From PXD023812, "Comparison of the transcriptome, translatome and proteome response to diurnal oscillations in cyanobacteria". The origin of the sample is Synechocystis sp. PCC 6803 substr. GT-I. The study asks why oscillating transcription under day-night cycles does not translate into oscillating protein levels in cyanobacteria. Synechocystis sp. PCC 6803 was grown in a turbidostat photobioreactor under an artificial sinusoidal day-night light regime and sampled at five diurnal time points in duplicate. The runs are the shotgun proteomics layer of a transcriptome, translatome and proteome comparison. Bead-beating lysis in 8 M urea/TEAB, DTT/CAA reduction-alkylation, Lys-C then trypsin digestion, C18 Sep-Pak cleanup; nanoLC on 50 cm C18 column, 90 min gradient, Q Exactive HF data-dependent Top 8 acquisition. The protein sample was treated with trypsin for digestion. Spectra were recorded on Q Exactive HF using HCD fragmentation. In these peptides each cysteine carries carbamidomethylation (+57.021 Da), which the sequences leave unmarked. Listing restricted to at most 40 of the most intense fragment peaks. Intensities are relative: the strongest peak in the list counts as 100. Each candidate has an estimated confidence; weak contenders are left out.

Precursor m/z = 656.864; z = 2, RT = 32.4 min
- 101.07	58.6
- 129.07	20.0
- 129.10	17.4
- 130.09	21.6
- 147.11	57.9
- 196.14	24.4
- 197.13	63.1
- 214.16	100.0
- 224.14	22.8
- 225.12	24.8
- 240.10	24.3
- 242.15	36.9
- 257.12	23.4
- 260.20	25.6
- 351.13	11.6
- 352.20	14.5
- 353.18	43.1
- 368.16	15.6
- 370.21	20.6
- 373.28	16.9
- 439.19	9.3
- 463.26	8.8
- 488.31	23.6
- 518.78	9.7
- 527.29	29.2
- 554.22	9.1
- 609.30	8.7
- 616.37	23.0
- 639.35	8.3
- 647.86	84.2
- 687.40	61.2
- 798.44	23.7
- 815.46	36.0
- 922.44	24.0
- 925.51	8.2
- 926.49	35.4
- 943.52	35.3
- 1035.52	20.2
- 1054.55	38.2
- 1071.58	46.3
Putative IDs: {"QIQQQAQDLIK": 0.99}
Molecular formula: C56H97N17O19 | Bond coverage: 9 of 10 | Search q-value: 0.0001 | Protein match: Protease (pqqE, P74305) | Protein's organism: Synechocystis sp. | Measured neutral mass: 1311.713 Da
Fragment assignments: 147.11 (y1), 260.20 (y2), 373.28 (y3), 488.31 (y4), 616.37 (y5), 687.40 (y6), 815.46 (y7), 943.52 (y8), 1071.58 (y9), 242.15 (b2), 370.21 (b3), 129.10 (y1-H2O), 130.09 (y1-NH3), 798.44 (y7-NH3), 925.51 (y8-H2O), 926.49 (y8-NH3), 463.26 (y8-H2O++), 1054.55 (y9-NH3), 527.29 (y9-H2O++), 224.14 (b2-H2O), 225.12 (b2-NH3), 352.20 (b3-H2O), 353.18 (b3-NH3), 609.30 (b5-NH3), 922.44 (b8-H2O), 1035.52 (b9-H2O), 101.07 (a1), 214.16 (a2), 647.86 (precursor-H2O++), 257.12 (internal-QQ)